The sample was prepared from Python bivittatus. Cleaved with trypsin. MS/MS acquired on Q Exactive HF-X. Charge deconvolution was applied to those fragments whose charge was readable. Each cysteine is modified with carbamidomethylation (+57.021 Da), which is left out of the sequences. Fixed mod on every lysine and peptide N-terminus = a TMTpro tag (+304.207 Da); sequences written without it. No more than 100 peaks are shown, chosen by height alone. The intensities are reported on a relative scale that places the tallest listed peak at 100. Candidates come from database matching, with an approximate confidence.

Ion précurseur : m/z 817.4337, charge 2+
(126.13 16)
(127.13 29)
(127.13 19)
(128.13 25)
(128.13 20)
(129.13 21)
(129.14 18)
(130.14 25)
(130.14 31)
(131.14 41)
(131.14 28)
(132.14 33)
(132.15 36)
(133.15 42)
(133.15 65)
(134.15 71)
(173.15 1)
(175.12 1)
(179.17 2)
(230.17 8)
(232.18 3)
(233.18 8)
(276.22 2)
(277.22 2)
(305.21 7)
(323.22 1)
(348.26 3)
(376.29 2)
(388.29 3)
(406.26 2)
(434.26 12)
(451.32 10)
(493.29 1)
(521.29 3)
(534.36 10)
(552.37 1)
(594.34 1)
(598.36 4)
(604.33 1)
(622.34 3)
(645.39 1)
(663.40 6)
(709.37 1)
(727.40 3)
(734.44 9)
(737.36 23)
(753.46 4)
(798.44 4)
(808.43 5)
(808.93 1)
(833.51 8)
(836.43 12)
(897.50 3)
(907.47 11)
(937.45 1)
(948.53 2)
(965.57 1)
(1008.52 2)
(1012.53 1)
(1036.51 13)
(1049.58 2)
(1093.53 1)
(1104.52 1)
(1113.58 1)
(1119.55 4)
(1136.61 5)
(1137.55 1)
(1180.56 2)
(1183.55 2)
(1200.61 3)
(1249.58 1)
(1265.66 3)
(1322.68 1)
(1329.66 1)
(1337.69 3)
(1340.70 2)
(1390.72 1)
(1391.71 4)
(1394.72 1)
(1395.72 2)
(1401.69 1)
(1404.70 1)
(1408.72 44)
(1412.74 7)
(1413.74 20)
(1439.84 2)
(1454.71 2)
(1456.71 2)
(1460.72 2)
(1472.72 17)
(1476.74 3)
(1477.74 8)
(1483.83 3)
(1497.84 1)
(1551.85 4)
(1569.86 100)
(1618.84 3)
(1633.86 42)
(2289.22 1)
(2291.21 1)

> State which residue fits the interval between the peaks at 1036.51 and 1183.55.
Between the peaks lies a gap of 147.04, matching methionine (M) with oxidation, for which the residue mass is 147.04.

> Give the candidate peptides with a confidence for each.
1) ESTDVAEM[Oxidation]K, near certain, 99%

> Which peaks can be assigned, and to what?
451.32 y_1, 598.36 y_2, 727.40 y_3, 798.44 y_4, 897.50 y_5, 1012.53 y_6, 1113.58 y_7, 1200.61 y_8, 434.26 b_1, 521.29 b_2, 622.34 b_3, 737.36 b_4, 836.43 b_5, 907.47 b_6, 1036.51 b_7, 1183.55 b_8, 534.36 y_2-64, 663.40 y_3-64, 734.44 y_4-64, 833.51 y_5-64, 948.53 y_6-64, 1049.58 y_7-64, 1136.61 y_8-64, 604.33 b_3-18, 1119.55 b_8-64, 406.26 a_1, 493.29 a_2, 594.34 a_3, 709.37 a_4, 1008.52 a_7, 808.43 prec-18^2, 1633.86 prec, 305.21 cleaved tag, 126.13 tag reporter, 127.13 tag reporter, 127.13 tag reporter, 128.13 tag reporter, 128.13 tag reporter, 129.13 tag reporter, 129.14 tag reporter, 130.14 tag reporter, 130.14 tag reporter, 131.14 tag reporter, 131.14 tag reporter, 132.14 tag reporter, 132.15 tag reporter, 133.15 tag reporter, 133.15 tag reporter, 134.15 tag reporter, 808.93 prec-18^2 M+1

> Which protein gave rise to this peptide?
Protein disulfide-isomerase A4 (PDIA4, A0A9F2PNC5), residues 371 to 379.

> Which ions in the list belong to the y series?
y1, y2, y3, y4, y5, y6, y7 and y8.

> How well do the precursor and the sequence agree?
Theoretical m/z = 817.4336, thus error = +0.2 ppm.